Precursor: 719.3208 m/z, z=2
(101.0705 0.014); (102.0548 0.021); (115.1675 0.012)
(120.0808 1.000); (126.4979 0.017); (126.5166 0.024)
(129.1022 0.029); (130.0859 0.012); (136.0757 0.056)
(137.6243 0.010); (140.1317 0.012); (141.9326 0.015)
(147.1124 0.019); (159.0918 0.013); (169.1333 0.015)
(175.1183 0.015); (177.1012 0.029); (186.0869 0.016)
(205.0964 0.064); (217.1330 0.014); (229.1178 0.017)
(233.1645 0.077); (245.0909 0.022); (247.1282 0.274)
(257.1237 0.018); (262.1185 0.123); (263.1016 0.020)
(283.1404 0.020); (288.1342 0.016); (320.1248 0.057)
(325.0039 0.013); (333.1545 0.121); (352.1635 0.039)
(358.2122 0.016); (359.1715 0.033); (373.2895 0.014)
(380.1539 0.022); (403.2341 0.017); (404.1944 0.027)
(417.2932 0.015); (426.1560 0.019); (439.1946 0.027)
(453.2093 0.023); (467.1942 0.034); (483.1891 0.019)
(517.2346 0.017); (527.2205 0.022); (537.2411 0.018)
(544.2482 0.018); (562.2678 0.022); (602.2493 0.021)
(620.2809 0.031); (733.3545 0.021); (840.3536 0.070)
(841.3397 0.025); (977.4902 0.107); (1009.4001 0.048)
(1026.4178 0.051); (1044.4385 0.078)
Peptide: FNAAGTYDFGFID (confidence 0.99)
Modifications: none
Error: +1.5 ppm
Matched intensity: 71%
Cleavages seen: 7 of 12
From protein: Putative aspartyl protease (etp, Q870M3)
Residues: 279-291
Precursor neutral mass: 1436.627 Da
Cleavage: one end was not made by the enzyme
Order not fixed by the main ion series: F1-N2, G5-T6, Y7-D8, F9-G10, I12-D13
Explained peaks: 120.0808: immonium F, 136.0757: immonium Y, 177.1012: internal FG-CO, 186.0869: internal NA, 205.0964: internal FG, 229.1178: y2-H2O, 245.0909: b2-NH3, 247.1282: y2, 257.1237: internal NAA, 262.1185: b2, 263.1016: internal DF, 320.1248: internal DFG, 333.1545: b3, 352.1635: internal FGF, 404.1944: b4, 467.1942: internal DFGF, 483.1891: internal YDFG, 544.2482: b6-H2O, 562.2678: b6, 840.3536: b8, 1026.4178: b10-H2O, 1044.4385: b10

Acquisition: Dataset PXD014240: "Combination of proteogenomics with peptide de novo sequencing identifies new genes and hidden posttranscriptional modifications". Derived from Sordaria macrospora. Conditions of this sample: strain: R19027 (wild type); genotype: wild type; genome: PRJNA391581; material: mycelium; time: 7 days; medium: BMM liquid medium; method: trypsin digestion, pH 8. Digestion protease: trypsin.